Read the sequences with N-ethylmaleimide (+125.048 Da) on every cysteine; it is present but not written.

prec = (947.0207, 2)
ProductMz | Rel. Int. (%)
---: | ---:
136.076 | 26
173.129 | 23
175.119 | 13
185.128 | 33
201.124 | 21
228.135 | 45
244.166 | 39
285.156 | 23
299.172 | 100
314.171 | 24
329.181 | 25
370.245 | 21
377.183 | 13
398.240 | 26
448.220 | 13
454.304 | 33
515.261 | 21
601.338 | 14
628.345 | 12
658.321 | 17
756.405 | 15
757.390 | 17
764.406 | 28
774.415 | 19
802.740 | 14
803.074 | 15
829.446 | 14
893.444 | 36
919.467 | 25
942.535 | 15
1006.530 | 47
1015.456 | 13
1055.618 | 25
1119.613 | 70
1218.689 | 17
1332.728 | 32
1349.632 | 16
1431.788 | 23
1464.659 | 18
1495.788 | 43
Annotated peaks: {"136.076": "imm Y", "228.135": "b2", "244.166": "y2", "285.156": "internal-NAV", "299.172": "b3", "370.245": "a4", "377.183": "internal-VYN", "398.240": "b4", "448.220": "internal-NAVY", "454.304": "y4", "601.338": "y5", "658.321": "b6-NH3", "756.405": "b7-H2O", "757.390": "b7-NH3", "764.406": "y6", "774.415": "b7", "829.446": "y7-CH4SO", "893.444": "y7", "942.535": "y8-CH4SO", "1006.530": "y8", "1055.618": "y9-CH4SO", "1119.613": "y9", "1218.689": "y10", "1332.728": "y11", "1431.788": "y12-CH4SO", "1495.788": "y12"}
Likeliest peptide: INAVYNVLLEYM[Oxidation]PLPK (0.99)
Modified residues: oxidation on M12; Chemical formula: C89H141N19O24S; Theoretical neutral mass: 1892.0118 Da; Precursor error: +8.0 ppm; Matched intensity: 74%; Protein: Apoptosis inhibitor 5 homolog (cass, Q9V431); Residues: 314-329; Protein's organism: Drosophila melanogaster; Measured neutral mass: 1892.027 Da; Order not shown by the fragments: I1-N2, P13-L14, P15-K16

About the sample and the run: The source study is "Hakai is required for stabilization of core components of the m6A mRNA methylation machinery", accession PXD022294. The analysed material came from Drosophila melanogaster. The sample: strain: S2R+; material: cells; silac mix: Hakai knockdown (heavy) vs lacZ control knockdown (light), forward. Digestion of the proteins employed trypsin. Measured on Q Exactive Plus (HCD).